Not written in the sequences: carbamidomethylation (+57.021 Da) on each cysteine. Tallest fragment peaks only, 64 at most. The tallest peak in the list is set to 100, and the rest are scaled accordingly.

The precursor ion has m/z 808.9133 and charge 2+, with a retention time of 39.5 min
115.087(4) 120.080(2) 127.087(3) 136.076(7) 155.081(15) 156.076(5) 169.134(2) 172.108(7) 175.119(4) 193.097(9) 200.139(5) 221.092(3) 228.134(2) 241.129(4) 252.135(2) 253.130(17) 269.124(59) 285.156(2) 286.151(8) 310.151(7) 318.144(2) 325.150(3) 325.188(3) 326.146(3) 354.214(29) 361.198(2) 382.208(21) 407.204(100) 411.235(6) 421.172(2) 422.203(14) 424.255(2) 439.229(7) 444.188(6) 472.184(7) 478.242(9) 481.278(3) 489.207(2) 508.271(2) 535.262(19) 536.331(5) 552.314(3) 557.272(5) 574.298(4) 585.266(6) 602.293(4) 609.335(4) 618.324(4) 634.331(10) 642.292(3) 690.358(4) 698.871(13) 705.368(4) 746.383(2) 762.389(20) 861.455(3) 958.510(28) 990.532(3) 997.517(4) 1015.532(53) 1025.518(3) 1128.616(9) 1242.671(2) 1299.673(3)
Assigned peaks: 156.076 (y1); 253.130 (y2); 310.151 (y3); 407.204 (y4); 478.242 (y5); 535.262 (y6); 634.331 (y7); 705.368 (y8); 762.389 (y9); 861.455 (y10); 958.510 (y11); 1015.532 (y12); 508.271 (y12^2+); 1128.616 (y13); 1299.673 (y15); 698.871 (y16^2+); 221.092 (b2); 318.144 (b3); 489.207 (b5); 602.293 (b6); 690.358 (y16-NH3^2+); 472.184 (b5-NH3); 585.266 (b6-NH3); 642.292 (b7-NH3); 193.097 (a2); 574.298 (a6); 127.087 (internal PG-CO); 155.081 (internal PG); 200.139 (internal NI-CO); 228.134 (internal NI); 252.135 (internal PGP); 269.124 (internal PGN); 285.156 (internal GNI); 325.188 (internal PVGA); 382.208 (internal PGNI); 424.255 (internal PVGAV); 439.229 (internal PGNIG); 481.278 (internal PVGAVG); 136.076 (Imm-Y)
Possible identities:
1. GYPGNIGPVGAVGAPGPH, 99%
Monoisotopic mass: 1615.8107 Da
Protein match: Collagen alpha-2(I) chain (COL1A2, O46392)
Location: 949-966
Protein's organism: Canis lupus
Cleavage: one end was not made by the enzyme

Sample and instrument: The analysed material came from Canis lupus familiaris. Recorded for this sample: strain: adipose-derived mesenchymal stem cells; material: secretome (conditioned culture medium); health: healthy donor; medium: serum-free DMEM low glucose, 48 h; extract: TCA/deoxycholate protein precipitation, trypsin digest. Enzyme used for proteolysis: trypsin. Which instrument? Q Exactive Plus.